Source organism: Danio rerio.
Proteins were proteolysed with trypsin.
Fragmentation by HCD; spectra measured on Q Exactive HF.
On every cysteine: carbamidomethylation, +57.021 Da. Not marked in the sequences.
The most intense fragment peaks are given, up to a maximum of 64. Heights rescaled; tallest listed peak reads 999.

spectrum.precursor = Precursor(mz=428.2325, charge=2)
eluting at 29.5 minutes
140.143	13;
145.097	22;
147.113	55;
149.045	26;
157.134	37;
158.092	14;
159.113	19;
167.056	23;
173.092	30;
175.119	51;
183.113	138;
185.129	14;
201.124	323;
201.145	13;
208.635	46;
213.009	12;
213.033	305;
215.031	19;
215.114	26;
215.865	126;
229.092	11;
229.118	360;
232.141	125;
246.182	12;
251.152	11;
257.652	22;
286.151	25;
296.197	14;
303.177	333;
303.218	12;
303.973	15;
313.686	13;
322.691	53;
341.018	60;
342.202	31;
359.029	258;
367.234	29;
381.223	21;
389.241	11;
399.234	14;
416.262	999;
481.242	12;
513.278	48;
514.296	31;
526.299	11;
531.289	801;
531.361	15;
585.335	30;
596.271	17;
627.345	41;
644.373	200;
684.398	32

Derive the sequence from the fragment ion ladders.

The 2+ precursor at m/z 428.2325 corresponds to a neutral mass of 854.450 Da.

Take water plus a proton (19.018) as the start and read the y series from the C-terminus:
y1 147.113: +128.095 = K
y3 389.241: +242.128 = maybe E + L/I, or K + N; order not shown
y4 526.299: +137.058 = H
y5 627.345: +101.046 = T
End of the y ladder to MH+: 228.11 = maybe D + L/I, or E + V, or M + P; order not shown

Reading the b ions from the N-terminus, with a proton (1.007) as the start:
b2 229.118: +228.111 = maybe D + L/I, or E + V, or M + P; order not shown
b(n) 596.271: +367.153 = a stretch that the mass alone does not identify
Subtract the last b ion from the whole peptide (MH+, less water): 241.18 = maybe K + L/I; order not shown

b 596.271 plus y 389.241 differs from the neutral mass plus two protons by 129.05 = E
b 596.271 plus y 147.113 differs from the neutral mass plus two protons by 113.08 = L/I

From these steps alone: {228.111}THELK. I and L are not distinguished.

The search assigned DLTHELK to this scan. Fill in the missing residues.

228.111 = DL (calculated 228.111)
Whole peptide: calculated 854.450 Da, measured 854.450.

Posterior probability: 0.98
Fragment ions:
ion	m/z
y1	147.113
a2	201.124
b2	229.118
y3	389.241
y4	526.299
b5	596.271
y5	627.345